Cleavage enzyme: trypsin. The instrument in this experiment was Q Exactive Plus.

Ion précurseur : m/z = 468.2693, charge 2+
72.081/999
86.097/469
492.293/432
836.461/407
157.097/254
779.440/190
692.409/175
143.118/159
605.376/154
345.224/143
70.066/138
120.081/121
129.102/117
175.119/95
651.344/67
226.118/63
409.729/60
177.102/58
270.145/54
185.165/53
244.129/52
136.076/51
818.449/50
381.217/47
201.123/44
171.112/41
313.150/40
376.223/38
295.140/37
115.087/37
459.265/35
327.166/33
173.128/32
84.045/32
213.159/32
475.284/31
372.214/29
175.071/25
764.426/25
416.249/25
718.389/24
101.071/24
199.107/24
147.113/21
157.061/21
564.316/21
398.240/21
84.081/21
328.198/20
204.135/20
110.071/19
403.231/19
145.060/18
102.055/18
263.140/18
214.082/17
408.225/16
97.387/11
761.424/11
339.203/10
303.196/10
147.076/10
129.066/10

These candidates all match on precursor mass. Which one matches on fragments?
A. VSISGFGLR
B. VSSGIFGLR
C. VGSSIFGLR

Best fit: C

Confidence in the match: near certain
Fragment annotation: 72.081: immonium V, 86.097: immonium L/I, 120.081: immonium F, 129.102: a(2), 143.118: internal GL-CO, 145.060: internal GS, 147.076: internal SS-CO, 157.061: internal SS-H2O, 157.097: b(2), 171.112: internal GL, 173.128: internal SI-CO, 175.071: internal SS, 175.119: y(1), 201.123: internal SI, 226.118: b(3)-H2O, 244.129: b(3), 313.150: b(4)-H2O, 328.198: y(3)-NH3, 345.224: y(3), 381.217: y(7)-H2O++, 409.729: y(8)-H2O++, 459.265: precursor-H2O++, 492.293: y(4), 605.376: y(5), 692.409: y(6), 761.424: b(8), 779.440: y(7), 818.449: y(8)-H2O, 836.461: y(8)